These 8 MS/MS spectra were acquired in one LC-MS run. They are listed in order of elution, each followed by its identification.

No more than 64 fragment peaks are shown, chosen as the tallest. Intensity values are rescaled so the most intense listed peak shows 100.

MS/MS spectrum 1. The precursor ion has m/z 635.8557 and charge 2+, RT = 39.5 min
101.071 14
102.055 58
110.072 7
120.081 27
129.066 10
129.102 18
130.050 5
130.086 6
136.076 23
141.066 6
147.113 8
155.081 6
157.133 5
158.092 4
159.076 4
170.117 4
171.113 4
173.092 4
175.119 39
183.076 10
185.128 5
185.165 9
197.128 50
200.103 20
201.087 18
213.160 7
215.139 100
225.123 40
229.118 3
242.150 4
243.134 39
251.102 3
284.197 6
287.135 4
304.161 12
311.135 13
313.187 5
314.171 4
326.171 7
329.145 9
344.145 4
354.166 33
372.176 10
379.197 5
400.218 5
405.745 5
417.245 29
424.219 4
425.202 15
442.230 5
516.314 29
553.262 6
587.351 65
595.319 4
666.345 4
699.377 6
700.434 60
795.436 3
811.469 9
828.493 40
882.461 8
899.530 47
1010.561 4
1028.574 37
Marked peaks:
  175.119 y1
  304.161 y2
  417.245 y3
  516.314 y4
  587.351 y5
  700.434 y6
  828.493 y7
  899.530 y8
  1028.574 y9
  243.134 b2
  372.176 b3
  158.092 y1-NH3
  287.135 y2-NH3
  400.218 y3-NH3
  811.469 y7-NH3
  405.745 y7-H2O++
  1010.561 y9-H2O
  225.123 b2-H2O
  354.166 b3-H2O
  425.202 b4-H2O
  553.262 b5-H2O
  666.345 b6-H2O
  102.055 a1
  215.139 a2
  157.133 internal-LA-CO
  171.113 internal-AV
  173.092 internal-EA-CO
  183.076 internal-EA-H2O
  185.128 internal-LA
  185.165 internal-VL-CO
  200.103 internal-AQ
  201.087 internal-EA
  213.160 internal-VL
  242.150 internal-QL
  284.197 internal-LAV
  311.135 internal-EAQ-H2O
  313.187 internal-AQL
  314.171 internal-LEA
  329.145 internal-EAQ
  442.230 internal-LEAQ
  101.071 imm(Q)
Peptide: ELEAQLAVLER
Reliability: very high
Next best: none close
PTMs: none | Mass error: +3.1 ppm | Explained intensity: 79% | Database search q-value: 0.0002 | Protein's organism: Acetivibrio thermocellus | Order not fixed by the main ion series: E1-L2

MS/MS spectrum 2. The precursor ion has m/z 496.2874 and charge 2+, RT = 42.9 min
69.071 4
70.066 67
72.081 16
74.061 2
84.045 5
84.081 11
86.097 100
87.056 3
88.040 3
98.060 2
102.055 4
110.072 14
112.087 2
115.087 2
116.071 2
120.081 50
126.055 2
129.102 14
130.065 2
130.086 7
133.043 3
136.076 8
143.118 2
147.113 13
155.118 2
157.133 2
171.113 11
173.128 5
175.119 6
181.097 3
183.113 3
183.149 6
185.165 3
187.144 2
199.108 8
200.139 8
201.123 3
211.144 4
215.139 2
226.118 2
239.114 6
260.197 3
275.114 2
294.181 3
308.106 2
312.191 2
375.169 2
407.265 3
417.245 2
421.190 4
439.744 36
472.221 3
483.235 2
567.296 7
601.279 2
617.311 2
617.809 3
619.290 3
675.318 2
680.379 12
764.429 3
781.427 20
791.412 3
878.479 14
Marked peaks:
  147.113 y1
  260.197 y2
  407.265 y3
  567.296 y4
  680.379 y5
  781.427 y6
  878.479 y7
  439.744 y7++
  211.144 b2
  312.191 b3
  129.102 y1-H2O
  130.086 y1-NH3
  294.181 b3-H2O
  183.149 a2
  171.113 internal-PT-CO
  181.097 internal-PT-H2O
  187.144 internal-TL-CO
  199.108 internal-PT
  215.139 internal-TL
  308.106 internal-C(cam)F
  375.169 internal-TLC(cam)
  421.190 internal-LC(cam)F
  472.221 internal-PTLC(cam)
  619.290 internal-PTLC(cam)F
  70.066 imm(P)
  74.061 imm(T)
  84.081 imm(K-NH3)
  86.097 imm(L/I)
  120.081 imm(F)
  133.043 imm(C(cam))
Peptide: IPTLC(cam)FLK
Reliability: very high
Next best: none close
PTMs: carbamidomethylation on C5 | Mass error: +3.0 ppm | Explained intensity: 76% | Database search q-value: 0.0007 | Order not fixed by the main ion series: none

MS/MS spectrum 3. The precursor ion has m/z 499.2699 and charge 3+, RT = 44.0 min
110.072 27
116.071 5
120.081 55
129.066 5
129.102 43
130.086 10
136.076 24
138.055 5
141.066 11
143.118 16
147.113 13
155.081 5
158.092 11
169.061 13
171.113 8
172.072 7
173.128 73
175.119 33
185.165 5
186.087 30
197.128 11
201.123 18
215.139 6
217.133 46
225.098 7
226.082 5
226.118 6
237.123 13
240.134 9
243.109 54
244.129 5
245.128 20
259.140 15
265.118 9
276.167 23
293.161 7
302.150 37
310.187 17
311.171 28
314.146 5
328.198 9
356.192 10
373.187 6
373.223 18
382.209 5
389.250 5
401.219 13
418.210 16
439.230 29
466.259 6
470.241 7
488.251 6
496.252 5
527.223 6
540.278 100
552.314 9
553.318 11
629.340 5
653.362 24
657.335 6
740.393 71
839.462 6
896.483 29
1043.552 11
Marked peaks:
  175.119 y1
  276.167 y2
  439.230 y3
  540.278 y4
  653.362 y5
  740.393 y6
  839.462 y7
  896.483 y8
  1043.552 y9
  186.087 b2
  243.109 b3
  356.192 b4
  657.335 b7
  259.140 y2-NH3
  169.061 b2-NH3
  225.098 b3-H2O
  226.082 b3-NH3
  158.092 a2
  328.198 a4
  629.340 a7
  143.118 internal-GI-CO
  171.113 internal-GI
  172.072 internal-NG
  173.128 internal-SI-CO
  197.128 internal-IT-H2O
  201.123 internal-SI
  215.139 internal-IT
  217.133 internal-PF-CO
  226.118 internal-GVS-H2O
  237.123 internal-TY-CO
  244.129 internal-GVS
  245.128 internal-PF
  265.118 internal-TY
  302.150 internal-PFG
  382.209 internal-NGIP
  401.219 internal-PFGV
  488.251 internal-PFGVS
  120.081 imm(F)
  136.076 imm(Y)
Peptide: ANGIPFGVSITYTR
Reliability: very high
Next best: none close
PTMs: none | Mass error: +3.2 ppm | Explained intensity: 75% | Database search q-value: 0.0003 | Protein's organism: Coprothermobacter proteolyticus | Order not fixed by the main ion series: A1-N2

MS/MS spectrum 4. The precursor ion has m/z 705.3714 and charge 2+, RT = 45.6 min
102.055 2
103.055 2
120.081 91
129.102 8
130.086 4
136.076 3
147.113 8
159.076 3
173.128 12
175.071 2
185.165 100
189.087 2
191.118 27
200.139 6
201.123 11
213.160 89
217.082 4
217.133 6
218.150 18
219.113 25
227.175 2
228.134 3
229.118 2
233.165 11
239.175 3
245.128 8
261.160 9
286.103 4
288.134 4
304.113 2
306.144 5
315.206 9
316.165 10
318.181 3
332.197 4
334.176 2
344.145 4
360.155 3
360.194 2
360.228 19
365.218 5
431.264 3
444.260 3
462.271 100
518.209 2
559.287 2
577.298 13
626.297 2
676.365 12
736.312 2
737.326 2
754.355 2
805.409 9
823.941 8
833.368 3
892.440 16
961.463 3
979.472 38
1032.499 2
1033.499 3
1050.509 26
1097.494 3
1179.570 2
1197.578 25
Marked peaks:
  147.113 y1
  218.150 y2
  365.218 y3
  462.271 y4
  577.298 y5
  676.365 y6
  805.409 y7
  892.440 y8
  979.472 y9
  1050.509 y10
  1197.578 y11
  213.160 b2
  360.228 b3
  431.264 b4
  129.102 y1-H2O
  130.086 y1-NH3
  200.139 y2-H2O
  201.123 y2-NH3
  444.260 y4-H2O
  559.287 y5-H2O
  961.463 y9-H2O
  1032.499 y10-H2O
  1179.570 y11-H2O
  185.165 a2
  159.076 internal-AS
  175.071 internal-SS
  189.087 internal-SE-CO
  191.118 internal-FA-CO
  217.082 internal-SE
  217.133 internal-PF-CO
  219.113 internal-FA
  229.118 internal-EV
  233.165 internal-LF-CO
  245.128 internal-PF
  261.160 internal-LF
  286.103 internal-SSE-H2O
  288.134 internal-FAS-H2O
  304.113 internal-SSE
  306.144 internal-FAS
  316.165 internal-PFA
  332.197 internal-LFA
  344.145 internal-EVD
  360.155 internal-DPF
  102.055 imm(E)
  120.081 imm(F)
Peptide: VLFASSEVDPFAK
Reliability: very high
Next best: none close
PTMs: none | Mass error: +3.1 ppm | Explained intensity: 92% | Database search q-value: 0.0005 | Protein's organism: Acetivibrio thermocellus | Order not fixed by the main ion series: V1-L2

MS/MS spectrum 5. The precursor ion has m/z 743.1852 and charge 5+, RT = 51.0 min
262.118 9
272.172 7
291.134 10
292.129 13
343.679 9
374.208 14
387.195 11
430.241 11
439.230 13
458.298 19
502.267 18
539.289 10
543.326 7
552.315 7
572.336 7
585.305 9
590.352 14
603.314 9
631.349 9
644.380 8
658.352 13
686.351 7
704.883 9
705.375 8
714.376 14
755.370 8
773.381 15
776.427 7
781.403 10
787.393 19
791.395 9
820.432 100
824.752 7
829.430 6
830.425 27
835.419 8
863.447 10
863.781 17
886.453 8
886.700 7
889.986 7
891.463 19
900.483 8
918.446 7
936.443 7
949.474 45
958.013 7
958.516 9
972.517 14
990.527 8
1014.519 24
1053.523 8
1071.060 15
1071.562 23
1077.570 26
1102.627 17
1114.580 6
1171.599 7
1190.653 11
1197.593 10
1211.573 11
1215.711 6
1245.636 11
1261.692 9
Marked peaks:
  439.230 y3
  552.315 y4
  820.432 y7
  949.474 y8
  1077.570 y9
  539.289 y9++
  1190.653 y10
  1261.692 y11
  631.349 y11++
  704.883 y12++
  958.013 y17++
  1071.060 y19++
  714.376 y19+++
  1114.580 y20++
  1171.599 y21++
  781.403 y21+++
  830.425 y22+++
  863.447 y23+++
  705.375 y6-H2O
  262.118 internal-FN
  292.129 internal-YQ
  374.208 internal-PIY
  502.267 internal-PIYQ
  603.314 internal-PIYQT
  863.781 y23+++ iso1
  958.516 y17++ iso1
  1071.562 y19++ iso1
Peptide: AVPIYQTTSYVFNSPEHAANLFALKEPGNIYTR
Reliability: high
Next best: none close
PTMs: none | Mass error: +4.4 ppm | Explained intensity: 54% | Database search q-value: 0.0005 | Protein's organism: Acetivibrio thermocellus | Order not fixed by the main ion series: A1-Y10, P15-E16, H17-L21, P27-N29, Y31-R33

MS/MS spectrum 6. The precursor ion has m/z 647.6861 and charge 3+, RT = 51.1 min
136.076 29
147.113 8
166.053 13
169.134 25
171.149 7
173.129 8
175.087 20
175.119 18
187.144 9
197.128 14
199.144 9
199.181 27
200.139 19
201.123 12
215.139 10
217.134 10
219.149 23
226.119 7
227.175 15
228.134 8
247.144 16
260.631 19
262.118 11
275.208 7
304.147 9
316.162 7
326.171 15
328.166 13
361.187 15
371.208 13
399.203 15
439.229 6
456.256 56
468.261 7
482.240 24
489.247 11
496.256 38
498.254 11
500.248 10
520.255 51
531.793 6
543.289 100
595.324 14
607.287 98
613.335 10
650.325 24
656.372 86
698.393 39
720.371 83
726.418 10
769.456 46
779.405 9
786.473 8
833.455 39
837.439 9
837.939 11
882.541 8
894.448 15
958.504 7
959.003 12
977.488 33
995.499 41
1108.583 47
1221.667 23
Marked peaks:
  175.119 y1
  520.255 y4
  260.631 y4++
  607.287 y5
  304.147 y5++
  720.371 y6
  833.455 y7
  496.256 b4
  650.325 b6
  894.448 b8
  995.499 b9
  498.254 b9++
  1108.583 b10
  1221.667 b11
  456.256 y4-CH4SO
  543.289 y5-CH4SO
  656.372 y6-CH4SO
  769.456 y7-CH4SO
  882.541 y8-CH4SO
  977.488 b9-H2O
  489.247 b9-H2O++
  468.261 a4
  173.129 internal-IS-CO
  187.144 internal-TI-CO
  197.128 internal-TI-H2O
  199.181 internal-IL-CO
  201.123 internal-IS
  215.139 internal-TI
  227.175 internal-IL
  399.203 internal-FPGP
  500.248 internal-PGPFT
  613.335 internal-PGPFTI
  136.076 imm(Y)
Peptide: KYGFPGPFTILISPTM(ox)R
Reliability: very high
Next best: none close
PTMs: oxidation on M16 | Mass error: +6.9 ppm | Explained intensity: 72% | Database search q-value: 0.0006 | Protein's organism: Coprothermobacter proteolyticus | Order not fixed by the main ion series: K1-F4, P5-G6, P7-F8, P14-M16

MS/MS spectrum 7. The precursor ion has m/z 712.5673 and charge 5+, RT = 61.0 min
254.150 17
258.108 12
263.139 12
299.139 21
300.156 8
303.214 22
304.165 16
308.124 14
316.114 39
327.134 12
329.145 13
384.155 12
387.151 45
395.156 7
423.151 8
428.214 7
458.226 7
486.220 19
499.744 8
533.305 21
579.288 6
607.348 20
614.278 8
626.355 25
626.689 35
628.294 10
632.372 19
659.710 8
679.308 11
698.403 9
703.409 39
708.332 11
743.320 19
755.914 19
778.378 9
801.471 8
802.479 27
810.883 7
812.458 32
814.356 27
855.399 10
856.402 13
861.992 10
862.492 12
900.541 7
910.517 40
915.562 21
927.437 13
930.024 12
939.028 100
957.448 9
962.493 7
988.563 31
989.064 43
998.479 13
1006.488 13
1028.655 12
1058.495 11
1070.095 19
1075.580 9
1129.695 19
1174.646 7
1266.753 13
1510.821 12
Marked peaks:
  303.214 y2
  533.305 y4
  632.372 y5
  703.409 y6
  802.479 y7
  915.562 y8
  1028.655 y9
  1129.695 y10
  1266.753 y11
  698.403 y12++
  1510.821 y13
  755.914 y13++
  812.458 y14++
  861.992 y15++
  910.517 y16++
  607.348 y16+++
  939.028 y17++
  626.355 y17+++
  988.563 y18++
  1070.095 y19++
  316.114 b3
  387.151 b4
  486.220 b5
  614.278 b6
  743.320 b7
  814.356 b8
  927.437 b9
  998.479 b10
  930.024 y17-H2O++
  458.226 a5
  254.150 internal-VGP
  258.108 internal-QE
  263.139 internal-YV
  299.139 internal-YY-CO
  300.156 internal-EAV
  308.124 internal-SGY
  327.134 internal-YY
  329.145 internal-QEA
  384.155 internal-GYY
  423.151 internal-DSGY
  428.214 internal-EAVQ
  626.689 y17+++ iso1
  862.492 y15++ iso1
  989.064 y18++ iso1
Peptide: DAEAVQEALADSGYYVGPVIDEHTLLVAVTEKR
Reliability: very high
Next best: none close
PTMs: none | Mass error: +3.1 ppm | Explained intensity: 83% | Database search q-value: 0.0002 | Protein's organism: Coprothermobacter proteolyticus | Order not fixed by the main ion series: D1-E3, D11-Y14, T30-E31, K32-R33

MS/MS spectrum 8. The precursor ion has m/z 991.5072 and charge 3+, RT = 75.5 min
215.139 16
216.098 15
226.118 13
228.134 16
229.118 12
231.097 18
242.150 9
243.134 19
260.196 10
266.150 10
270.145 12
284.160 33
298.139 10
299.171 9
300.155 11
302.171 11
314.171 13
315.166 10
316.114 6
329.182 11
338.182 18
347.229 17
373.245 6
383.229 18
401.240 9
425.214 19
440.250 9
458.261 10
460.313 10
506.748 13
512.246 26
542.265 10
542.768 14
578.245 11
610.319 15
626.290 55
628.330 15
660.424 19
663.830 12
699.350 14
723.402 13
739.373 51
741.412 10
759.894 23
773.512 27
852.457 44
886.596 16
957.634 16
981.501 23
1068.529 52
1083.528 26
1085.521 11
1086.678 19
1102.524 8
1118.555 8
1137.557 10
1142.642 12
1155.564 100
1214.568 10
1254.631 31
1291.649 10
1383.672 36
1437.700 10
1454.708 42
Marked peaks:
  338.182 y2
  425.214 y3
  512.246 y4
  626.290 y5
  739.373 y6
  852.457 y7
  981.501 y8
  1068.529 y9
  1155.564 y10
  1254.631 y11
  1383.672 y12
  1454.708 y13
  302.171 b3
  401.240 b4
  458.261 b5
  1291.649 b13
  1137.557 y10-H2O
  284.160 b3-H2O
  383.229 b4-H2O
  440.250 b5-H2O
  628.330 b7-H2O
  741.412 b8-H2O
  373.245 a4
  215.139 internal-TI
  228.134 internal-NL
  229.118 internal-EV
  243.134 internal-EI
  299.171 internal-NLA
  300.155 internal-AEV
  314.171 internal-LAE
  315.166 internal-LNS
Peptide: ISTVGSTIVM(ox)TANNLAEVSSEILNSSYR
Reliability: very high
Next best: none close
PTMs: oxidation on M10 | Mass error: +6.4 ppm | Explained intensity: 63% | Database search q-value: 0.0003 | Protein's organism: Acetivibrio thermocellus | Order not fixed by the main ion series: I1-T3, S6-N13, N14-L15, Y27-R28

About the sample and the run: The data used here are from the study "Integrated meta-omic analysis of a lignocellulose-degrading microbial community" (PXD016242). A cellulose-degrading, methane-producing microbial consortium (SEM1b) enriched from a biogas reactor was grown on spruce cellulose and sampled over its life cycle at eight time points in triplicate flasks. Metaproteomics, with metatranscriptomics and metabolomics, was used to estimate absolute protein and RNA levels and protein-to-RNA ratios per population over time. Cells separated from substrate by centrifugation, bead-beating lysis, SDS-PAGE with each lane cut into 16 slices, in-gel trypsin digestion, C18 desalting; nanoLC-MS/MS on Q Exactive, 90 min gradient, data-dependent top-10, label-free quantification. Experimental condition: organism: SEM1b microbial consortium (Ruminiclostridium thermocellum, Coprothermobacter proteolyticus, Methanothermobacter thermautotrophicus and others); material: cells from culture; medium: spruce cellulose medium; time: 23 h. Digested with trypsin. Fragment spectra were generated by HCD and measured on Q Exactive.